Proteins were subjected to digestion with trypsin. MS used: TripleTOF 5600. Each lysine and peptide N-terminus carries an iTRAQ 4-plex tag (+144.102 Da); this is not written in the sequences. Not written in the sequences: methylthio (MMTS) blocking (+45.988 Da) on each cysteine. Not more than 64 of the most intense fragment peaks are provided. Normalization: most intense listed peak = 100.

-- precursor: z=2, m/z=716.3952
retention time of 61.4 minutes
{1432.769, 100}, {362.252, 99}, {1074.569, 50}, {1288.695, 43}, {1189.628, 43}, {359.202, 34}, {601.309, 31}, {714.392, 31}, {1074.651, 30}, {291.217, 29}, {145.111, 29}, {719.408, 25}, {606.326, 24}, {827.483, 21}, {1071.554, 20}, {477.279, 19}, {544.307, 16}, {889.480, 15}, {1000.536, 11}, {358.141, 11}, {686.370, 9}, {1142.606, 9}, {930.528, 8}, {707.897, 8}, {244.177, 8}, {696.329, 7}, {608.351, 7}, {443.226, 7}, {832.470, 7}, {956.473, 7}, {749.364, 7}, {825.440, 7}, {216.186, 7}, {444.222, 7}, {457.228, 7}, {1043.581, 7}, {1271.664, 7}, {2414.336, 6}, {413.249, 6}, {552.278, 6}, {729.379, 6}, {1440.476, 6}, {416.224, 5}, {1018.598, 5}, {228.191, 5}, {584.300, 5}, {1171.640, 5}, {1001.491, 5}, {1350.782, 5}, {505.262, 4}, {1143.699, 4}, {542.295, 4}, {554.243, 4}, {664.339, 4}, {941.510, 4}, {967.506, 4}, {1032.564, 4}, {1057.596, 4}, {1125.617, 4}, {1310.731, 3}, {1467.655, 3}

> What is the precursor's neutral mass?
Multiplying (m/z − 1.00728) by 2 gives a neutral mass of 1430.776 Da.

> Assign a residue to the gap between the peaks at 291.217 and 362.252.
Measured gap 71.035 versus residue mass 71.037: a match to alanine (A).

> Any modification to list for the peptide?
No modification to report.

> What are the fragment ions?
{"tag ion": 145.111, "a1": 216.186, "b1": 244.177, "y1": 291.217, "y2": 362.252, "y3": 477.279, "y4": 606.326, "precursor-NH3 2+": 707.897, "y5": 719.408, "y8-NH3": 1000.536}

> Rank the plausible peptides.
{"VNGQGIIEDAK": "99%"}

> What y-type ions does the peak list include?
y1, y2, y3, y4 and y5.

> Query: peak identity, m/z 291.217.
m/z 291.217 is assigned as y1, that is, the last residue (K), charge 1+.